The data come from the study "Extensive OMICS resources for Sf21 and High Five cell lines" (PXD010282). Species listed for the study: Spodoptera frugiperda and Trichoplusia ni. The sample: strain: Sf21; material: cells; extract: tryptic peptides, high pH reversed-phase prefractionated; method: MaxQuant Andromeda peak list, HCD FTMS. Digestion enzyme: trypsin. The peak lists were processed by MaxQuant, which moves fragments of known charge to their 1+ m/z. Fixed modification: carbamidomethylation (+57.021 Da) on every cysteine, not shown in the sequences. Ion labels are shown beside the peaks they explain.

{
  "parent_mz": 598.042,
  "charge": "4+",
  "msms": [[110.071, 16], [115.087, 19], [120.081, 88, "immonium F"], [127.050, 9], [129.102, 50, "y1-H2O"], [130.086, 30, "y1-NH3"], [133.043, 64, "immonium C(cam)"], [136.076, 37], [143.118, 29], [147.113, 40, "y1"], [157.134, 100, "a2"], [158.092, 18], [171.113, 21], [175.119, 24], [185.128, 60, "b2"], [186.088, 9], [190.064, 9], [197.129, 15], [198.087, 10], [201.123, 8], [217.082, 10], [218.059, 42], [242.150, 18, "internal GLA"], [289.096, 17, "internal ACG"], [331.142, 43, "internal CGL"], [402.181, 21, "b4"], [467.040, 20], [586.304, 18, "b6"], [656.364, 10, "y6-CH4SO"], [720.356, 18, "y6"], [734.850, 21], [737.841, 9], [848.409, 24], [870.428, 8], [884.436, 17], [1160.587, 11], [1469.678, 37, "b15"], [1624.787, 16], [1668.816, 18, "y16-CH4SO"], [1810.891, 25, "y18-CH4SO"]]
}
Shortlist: {"LACGLAAGVSEAIFAVTPM[+15.9949]ETVK, carrying a calcium ion in place of two protons (+37.947 Da) at an undetermined site": "40%", "something unlisted": "60%"}
Neutral mass: 2388.139 Da